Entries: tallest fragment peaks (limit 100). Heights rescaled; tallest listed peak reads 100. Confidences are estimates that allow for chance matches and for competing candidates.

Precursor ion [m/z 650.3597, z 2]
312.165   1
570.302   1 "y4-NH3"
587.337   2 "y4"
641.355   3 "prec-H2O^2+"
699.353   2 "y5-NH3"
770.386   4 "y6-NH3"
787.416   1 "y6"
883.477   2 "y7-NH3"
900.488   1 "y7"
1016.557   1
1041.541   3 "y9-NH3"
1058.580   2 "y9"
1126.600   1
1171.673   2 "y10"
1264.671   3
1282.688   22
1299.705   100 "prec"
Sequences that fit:
1. QLSALAEQQRR (99%)
PTMs: none | Molecular formula: C53H94N20O18 | Calculated monoisotopic mass: 1298.7055 Da | Share of listed intensity explained: 81% | Bonds covered: 5 of 10 | Precursor neutral mass: 1298.705 Da | Residues whose order the peaks leave open: S3-A4, A6-E7, Q8-R11

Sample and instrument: The sample material stems from Homo sapiens. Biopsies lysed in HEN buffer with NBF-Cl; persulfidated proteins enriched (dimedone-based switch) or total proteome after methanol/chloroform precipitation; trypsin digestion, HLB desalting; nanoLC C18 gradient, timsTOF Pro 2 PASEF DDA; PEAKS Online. The protease used was trypsin. Spectrometer: timsTOF Pro 2.